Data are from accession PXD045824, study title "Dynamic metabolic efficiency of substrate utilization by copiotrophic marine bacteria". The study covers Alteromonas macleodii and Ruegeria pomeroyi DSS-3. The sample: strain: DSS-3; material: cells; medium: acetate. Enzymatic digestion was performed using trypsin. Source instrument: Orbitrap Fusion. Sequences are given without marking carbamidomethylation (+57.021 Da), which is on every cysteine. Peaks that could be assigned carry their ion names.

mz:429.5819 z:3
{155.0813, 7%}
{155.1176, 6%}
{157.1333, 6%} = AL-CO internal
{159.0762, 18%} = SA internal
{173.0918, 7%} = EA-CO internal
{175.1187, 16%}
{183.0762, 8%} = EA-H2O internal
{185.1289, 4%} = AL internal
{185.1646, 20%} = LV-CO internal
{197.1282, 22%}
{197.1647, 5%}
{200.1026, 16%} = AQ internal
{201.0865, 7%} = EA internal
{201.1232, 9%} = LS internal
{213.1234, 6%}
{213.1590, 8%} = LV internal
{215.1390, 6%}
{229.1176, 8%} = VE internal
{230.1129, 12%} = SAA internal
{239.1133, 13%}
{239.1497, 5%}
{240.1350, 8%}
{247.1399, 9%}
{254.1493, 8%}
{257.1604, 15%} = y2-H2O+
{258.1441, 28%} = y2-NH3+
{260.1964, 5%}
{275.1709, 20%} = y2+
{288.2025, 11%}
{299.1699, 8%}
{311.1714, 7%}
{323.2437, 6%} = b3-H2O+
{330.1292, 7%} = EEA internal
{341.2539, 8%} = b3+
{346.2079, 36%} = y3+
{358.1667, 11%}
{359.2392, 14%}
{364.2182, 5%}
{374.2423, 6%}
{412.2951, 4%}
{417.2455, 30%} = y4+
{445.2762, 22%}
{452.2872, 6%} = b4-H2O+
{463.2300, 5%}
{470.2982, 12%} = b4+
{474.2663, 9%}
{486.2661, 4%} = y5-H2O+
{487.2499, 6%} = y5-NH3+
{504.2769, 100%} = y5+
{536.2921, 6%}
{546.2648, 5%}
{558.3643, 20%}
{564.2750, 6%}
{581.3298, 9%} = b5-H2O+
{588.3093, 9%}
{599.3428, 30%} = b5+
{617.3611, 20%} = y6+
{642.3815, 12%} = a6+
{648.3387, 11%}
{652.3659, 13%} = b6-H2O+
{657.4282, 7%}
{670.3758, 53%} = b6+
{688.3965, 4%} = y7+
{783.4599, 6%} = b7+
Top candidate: KLVEEALSAAQK
Confidence: 0.99
Close rivals: nothing close
Molecular formula: C56H99N15O19
Explained intensity: 66%
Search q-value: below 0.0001
Source protein: enoyl-CoA hydratase (SPO0147, Q5LWT8)
Protein positions: 185-196
Species: Ruegeria pomeroyi
Observed mass: 1285.724 Da